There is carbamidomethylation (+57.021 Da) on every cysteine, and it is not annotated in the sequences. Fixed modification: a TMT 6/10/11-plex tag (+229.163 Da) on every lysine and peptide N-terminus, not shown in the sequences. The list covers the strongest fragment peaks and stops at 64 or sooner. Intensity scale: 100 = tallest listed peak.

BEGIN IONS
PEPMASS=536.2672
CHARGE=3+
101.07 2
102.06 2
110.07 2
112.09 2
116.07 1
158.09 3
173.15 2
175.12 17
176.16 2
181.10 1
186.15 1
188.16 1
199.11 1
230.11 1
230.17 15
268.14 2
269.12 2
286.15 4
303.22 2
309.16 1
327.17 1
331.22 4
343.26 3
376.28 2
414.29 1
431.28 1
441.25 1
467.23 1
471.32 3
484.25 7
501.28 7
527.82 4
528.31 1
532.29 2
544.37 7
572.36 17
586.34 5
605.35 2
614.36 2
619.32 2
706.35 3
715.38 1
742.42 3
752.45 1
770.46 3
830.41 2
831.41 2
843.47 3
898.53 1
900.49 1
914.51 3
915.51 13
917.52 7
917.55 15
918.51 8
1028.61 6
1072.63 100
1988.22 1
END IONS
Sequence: LQDEDASSTQQR
P(correct): 0.90
Modifications: only the fixed ones
Chemical formula: C61[13C]4H108N19[15N]O27
Calculated mass: 1605.7797 Da
Explained intensity: 21%
Backbone bonds with an ion: 9 of 11
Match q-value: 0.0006
Protein: R3H domain-containing protein 1 (R3HDM1, Q15032)
Measured neutral mass: 1605.780 Da
Residues whose order the peaks leave open: T9-Q11
Peaks accounted for:
101.07: imm Q
102.06: imm E
112.09: imm R-NH3
158.09: y1-NH3
175.12: y1
230.17: tag ion
286.15: y2-NH3
343.26: b1
471.32: b2
532.29: y4
586.34: b3
619.32: y5
706.35: y6
715.38: b4
830.41: b5

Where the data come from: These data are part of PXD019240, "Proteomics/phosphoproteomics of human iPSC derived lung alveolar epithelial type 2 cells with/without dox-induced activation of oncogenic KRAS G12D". Source organism: Homo sapiens. Proteins were cut into peptides with trypsin. Mass spectrometer: Q Exactive HF-X. These are deconvoluted peaks, so an ion of higher charge, the precursor included, can appear at its 1+ m/z.